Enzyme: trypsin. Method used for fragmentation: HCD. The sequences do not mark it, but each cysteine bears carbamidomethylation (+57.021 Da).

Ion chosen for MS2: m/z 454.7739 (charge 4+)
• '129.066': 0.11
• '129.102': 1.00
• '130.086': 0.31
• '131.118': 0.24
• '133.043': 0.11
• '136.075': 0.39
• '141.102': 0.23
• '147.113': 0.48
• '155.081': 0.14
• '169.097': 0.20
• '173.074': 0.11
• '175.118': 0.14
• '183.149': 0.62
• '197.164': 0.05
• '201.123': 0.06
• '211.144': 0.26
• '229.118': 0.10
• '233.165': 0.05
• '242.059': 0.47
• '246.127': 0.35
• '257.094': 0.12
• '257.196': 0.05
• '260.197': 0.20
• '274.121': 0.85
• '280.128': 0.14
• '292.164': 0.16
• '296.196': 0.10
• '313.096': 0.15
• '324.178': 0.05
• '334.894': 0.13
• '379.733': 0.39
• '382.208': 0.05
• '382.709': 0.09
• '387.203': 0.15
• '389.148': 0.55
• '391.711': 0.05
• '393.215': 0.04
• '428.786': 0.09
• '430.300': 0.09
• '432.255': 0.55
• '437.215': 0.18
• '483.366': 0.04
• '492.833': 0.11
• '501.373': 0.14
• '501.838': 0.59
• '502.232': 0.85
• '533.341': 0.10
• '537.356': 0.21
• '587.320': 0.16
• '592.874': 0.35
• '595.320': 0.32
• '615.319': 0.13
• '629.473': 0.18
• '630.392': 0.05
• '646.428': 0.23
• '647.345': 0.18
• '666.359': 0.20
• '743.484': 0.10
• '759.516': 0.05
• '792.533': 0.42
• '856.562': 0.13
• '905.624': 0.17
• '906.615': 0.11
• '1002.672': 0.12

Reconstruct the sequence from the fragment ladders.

The precursor's neutral mass is 1815.066 Da, given m/z 454.7739 and charge 4+.

From the C-terminus, the y series, with water plus one proton (19.018) as its origin:
y1 147.113: +128.095 = K
y2 260.197: +113.084 = L/I
y4 501.373: +241.176 = a mass that would fit K + L/I
y5 629.473: +128.100 = K
y6 792.533: +163.060 = Y
y7 905.624: +113.091 = L/I
y8 1002.672: +97.048 = P
Taking the last y ion from MH+ leaves 813.40 = a gap of unknown composition

b series, read from the N-terminus, starting from a proton (1.007):
b2 274.121: +273.114 = a mass that would fit C(+57.02) + L/I, or S + W
b3 387.203: +113.082 = L/I
b4 502.232: +115.029 = D
b5 615.319: +113.087 = L/I

Across the two ladders, b 615.319 to the complement of y 1002.672: 199.09 = a mass that would fit A + Q

The steps fix {273.114}LDL{199.09}PLYK{241.176}LK, where a mass stands for residues that they leave open. I and L are not distinguished.

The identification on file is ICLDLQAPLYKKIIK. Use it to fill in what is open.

273.114 Da is IC[+57.0215], whose residues add up to 273.115.
199.09 Da is QA, whose residues add up to 199.096.
241.176 Da is KI, whose residues add up to 241.179.
Peptide mass: 1815.069 Da (calculated).

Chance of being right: 0.99
Ions assigned:
129.102  y1-H2O
274.121  b2
502.232  b4
183.149  int(PL-CO)
501.838  y8++
389.148  int(CLD)
147.113  y1
792.533  y6
136.075  imm. Y
592.874  y10-NH3++
246.127  a2
130.086  y1-NH3
211.144  int(PL)
141.102  int(AP-CO)
537.356  y9++
169.097  int(AP)
260.197  y2
629.473  y5
905.624  y7
292.164  int(YK)
587.320  a5
387.203  b3
501.373  y4
334.894  y8+++
615.319  b5
1002.672  y8
133.043  imm. C(cam)
743.484  int(PLYKKI)
533.341  int(LYKK)
229.118  int(LD)
201.123  int(LD-CO)
257.196  int(KK)
630.392  int(PLYKK)
483.366  y4-H2O